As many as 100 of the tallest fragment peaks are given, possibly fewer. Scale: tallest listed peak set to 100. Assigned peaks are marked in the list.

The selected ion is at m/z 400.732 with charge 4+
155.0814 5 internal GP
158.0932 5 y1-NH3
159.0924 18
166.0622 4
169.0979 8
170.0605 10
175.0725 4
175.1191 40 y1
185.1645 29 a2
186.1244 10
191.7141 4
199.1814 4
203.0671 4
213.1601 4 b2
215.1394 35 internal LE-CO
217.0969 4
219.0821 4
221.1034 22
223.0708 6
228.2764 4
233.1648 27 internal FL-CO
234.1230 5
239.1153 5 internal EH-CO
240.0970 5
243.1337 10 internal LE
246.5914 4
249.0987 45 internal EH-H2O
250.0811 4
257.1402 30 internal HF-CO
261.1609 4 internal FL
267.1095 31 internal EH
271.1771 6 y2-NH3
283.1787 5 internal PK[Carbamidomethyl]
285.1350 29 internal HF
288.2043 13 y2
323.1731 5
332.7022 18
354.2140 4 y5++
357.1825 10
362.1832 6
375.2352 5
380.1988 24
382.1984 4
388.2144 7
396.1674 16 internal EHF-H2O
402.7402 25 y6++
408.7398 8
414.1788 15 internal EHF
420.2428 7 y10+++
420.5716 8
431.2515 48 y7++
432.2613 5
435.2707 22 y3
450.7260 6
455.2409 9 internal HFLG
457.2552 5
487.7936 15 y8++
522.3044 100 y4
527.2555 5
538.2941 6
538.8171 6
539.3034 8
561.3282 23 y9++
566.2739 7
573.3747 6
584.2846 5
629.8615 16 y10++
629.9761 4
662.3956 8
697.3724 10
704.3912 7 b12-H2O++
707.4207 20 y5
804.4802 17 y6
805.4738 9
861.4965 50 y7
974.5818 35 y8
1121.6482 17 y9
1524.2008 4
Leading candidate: VLEHFLGPK[Carbamidomethyl]SFLR
How sure: strong, 90%
Matched intensity: 71%; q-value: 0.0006; Order taken from the database: V1-L2

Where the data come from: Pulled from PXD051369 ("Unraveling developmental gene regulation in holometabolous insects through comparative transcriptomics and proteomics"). The sample derives from Bombyx mori. Experimental condition: material: whole animal; time: egg, freshly laid (white); stage: egg. Protein digestion was performed with trypsin. The mass spectrometer used was Orbitrap Exploris 480, with HCD as the fragmentation method.